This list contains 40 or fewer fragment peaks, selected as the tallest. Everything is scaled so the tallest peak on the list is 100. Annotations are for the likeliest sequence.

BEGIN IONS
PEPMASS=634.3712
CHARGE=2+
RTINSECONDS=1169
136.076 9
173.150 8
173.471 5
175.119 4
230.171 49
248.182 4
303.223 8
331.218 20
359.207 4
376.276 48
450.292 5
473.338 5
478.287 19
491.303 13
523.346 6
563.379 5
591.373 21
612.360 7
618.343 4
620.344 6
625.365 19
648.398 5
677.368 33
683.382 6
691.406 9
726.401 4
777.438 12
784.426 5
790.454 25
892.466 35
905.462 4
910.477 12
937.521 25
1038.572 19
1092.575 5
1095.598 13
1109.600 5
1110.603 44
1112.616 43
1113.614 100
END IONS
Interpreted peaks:
- 376.276: y1
- 491.303: y2
- 620.344: y3
- 677.368: y4
- 790.454: y5
- 937.521: y6
- 331.218: b1
- 478.287: b2
- 591.373: b3
- 648.398: b4
- 777.438: b5
- 892.466: b6
- 303.223: a1
- 450.292: a2
- 563.379: a3
- 625.365: precursor-H2O^2+
- 230.171: cleaved tag
Proposed peptide: (tmt)-TFLGEDK(tmt)
How sure: 99%
Lower-ranked matches: nothing close
Modified residues: a TMT 6/10/11-plex tag on the N-terminus and a TMT 6/10/11-plex tag on K7
Share of listed intensity explained: 52%
Bond coverage: 6 of 6
Source protein: Phosphomannomutase (CHLRE_14g626900v5, A0A2K3CYC9)
Location: 88-94
Protein's organism: Chlamydomonas reinhardtii
Precursor neutral mass: 1266.728 Da

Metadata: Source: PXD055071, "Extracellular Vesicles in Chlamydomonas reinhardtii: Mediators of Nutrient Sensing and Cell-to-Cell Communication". The sample was obtained from Chlamydomonas reinhardtii. Cleavage enzyme: trypsin. Instrument: Orbitrap Fusion, HCD.